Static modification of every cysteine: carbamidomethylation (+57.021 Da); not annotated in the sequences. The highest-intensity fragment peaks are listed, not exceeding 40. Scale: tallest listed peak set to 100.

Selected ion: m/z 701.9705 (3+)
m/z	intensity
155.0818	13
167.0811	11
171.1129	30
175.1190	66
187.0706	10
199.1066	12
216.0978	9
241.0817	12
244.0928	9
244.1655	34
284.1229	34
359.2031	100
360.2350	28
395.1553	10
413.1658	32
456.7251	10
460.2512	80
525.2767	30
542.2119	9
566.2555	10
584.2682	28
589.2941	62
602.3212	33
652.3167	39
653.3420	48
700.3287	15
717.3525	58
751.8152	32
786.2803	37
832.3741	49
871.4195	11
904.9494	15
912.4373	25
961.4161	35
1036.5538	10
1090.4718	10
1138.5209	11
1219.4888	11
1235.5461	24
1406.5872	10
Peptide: LSEGSQPGEEEEDQETPSR (99%)
Modified residues: none
Precursor mass error: +1.0 ppm
Bond coverage: 9 of 18
Protein's organism: Macaca mulatta
Observed mass: 2102.890 Da
Peaks accounted for:
155.0818	13	internal PG
167.0811	11	?
171.1129	30	internal TP-CO
175.1190	66	y1
187.0706	10	internal EG
199.1066	12	internal TP
216.0978	9	internal SQ
241.0817	12	?
244.0928	9	internal DQ
244.1655	34	?
284.1229	34	internal PGE
359.2031	100	y3
360.2350	28	?
395.1553	10	?
413.1658	32	internal PGEE
456.7251	10	?
460.2512	80	y4
525.2767	30	?
542.2119	9	internal PGEEE
566.2555	10	?
584.2682	28	b6-H2O
589.2941	62	y5
602.3212	33	?
652.3167	39	?
653.3420	48	?
700.3287	15	y6-NH3
717.3525	58	y6
751.8152	32	y13²⁺
786.2803	37	?
832.3741	49	y7
871.4195	11	?
904.9494	15	?
912.4373	25	?
961.4161	35	y8
1036.5538	10	?
1090.4718	10	y9
1138.5209	11	?
1219.4888	11	?
1235.5461	24	?
1406.5872	10	?

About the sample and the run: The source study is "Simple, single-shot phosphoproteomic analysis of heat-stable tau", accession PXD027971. Species in the dataset: Macaca mulatta and Rattus norvegicus. Heat-stable (boiled, high salt, beta-mercaptoethanol) brain lysate; DTT or TCEP reduction, iodoacetamide alkylation, trypsin digestion, C18 desalting; total or TiO2-enriched phosphopeptides; nanoAcquity C18 140 min gradient, Q Exactive Plus, top-20 DDA HCD. The sample: material: dorsolateral prefrontal cortex; time: 19.5 years of age; age group: aged, low tau phosphorylation; extract: heat-stable fraction, TiO2 phosphopeptide enrichment. The peptides come from proteins digested with trypsin.